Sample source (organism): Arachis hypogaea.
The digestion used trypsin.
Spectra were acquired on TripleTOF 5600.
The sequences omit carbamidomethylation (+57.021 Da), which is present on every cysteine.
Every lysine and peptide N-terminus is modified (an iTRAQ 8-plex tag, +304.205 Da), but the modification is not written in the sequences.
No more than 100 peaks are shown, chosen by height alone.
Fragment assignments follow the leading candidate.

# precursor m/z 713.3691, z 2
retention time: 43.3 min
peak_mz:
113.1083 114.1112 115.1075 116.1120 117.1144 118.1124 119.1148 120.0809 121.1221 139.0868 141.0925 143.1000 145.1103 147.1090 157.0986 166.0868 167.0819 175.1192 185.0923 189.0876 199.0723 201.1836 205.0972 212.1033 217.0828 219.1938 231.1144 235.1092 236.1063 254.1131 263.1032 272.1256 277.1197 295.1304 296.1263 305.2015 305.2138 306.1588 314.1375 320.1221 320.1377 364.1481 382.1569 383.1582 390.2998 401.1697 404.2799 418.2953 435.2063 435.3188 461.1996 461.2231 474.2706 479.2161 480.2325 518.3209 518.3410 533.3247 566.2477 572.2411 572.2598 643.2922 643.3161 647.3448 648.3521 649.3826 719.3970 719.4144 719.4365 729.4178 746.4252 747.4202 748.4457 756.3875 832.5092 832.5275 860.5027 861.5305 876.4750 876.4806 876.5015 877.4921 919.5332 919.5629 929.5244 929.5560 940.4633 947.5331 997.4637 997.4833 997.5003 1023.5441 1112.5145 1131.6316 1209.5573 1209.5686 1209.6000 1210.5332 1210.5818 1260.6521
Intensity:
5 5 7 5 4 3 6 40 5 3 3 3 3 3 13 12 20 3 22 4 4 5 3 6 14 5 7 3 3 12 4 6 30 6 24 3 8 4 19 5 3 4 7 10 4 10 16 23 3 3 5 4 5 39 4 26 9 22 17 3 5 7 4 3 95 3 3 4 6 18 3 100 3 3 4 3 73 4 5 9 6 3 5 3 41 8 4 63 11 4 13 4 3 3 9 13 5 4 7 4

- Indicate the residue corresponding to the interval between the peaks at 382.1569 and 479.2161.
  Gap: 97.0592 | Match: proline (P) | Residue mass: 97.0528

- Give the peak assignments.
  y1 +F at 166.09, y2 +E at 295.13, y3 +S at 382.16, y4 +P at 479.22, y5 +S at 566.25, b1 +I at 418.30, b2 +D at 533.32, b3 +D at 648.35, b4 +V at 747.42, b5 +I at 860.50, b6 +S at 947.53, b8 +PS at 1131.63, b9 +E at 1260.65, y2-H2O at 277.12, y3-H2O at 364.15, y4-H2O at 461.20, b4-H2O at 729.42, b6-H2O at 929.52, a1 at 390.30, a5 at 832.51, internal SP-CO at 157.10, internal SP-H2O at 167.08, internal SP at 185.09, internal SE-CO at 189.09, internal SE-H2O at 199.07, internal SE at 217.08, internal SPS-H2O at 254.11, internal SPS at 272.13, internal PSE-H2O at 296.13, internal PSE at 314.14, internal SPSE at 401.17, intact tag at 305.21, tag reporter at 113.11, tag reporter at 114.11, tag reporter at 115.11, tag reporter at 116.11, tag reporter at 117.11, tag reporter at 118.11, tag reporter at 119.11, tag reporter at 121.12

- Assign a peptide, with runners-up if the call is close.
  IDDVISPSEF
Confidence: 99%
Probable co-eluting peptide: VNPNFFVDFGAEPDGPSLAHEMR, 4+, precursor 713.35. Ions: y1 at 175.12, y2 at 306.16, y3 at 435.21, b2 at 518.32, y4 at 572.26, y6 at 756.39, y8 at 940.46, y10 at 1112.51, y11 at 1209.57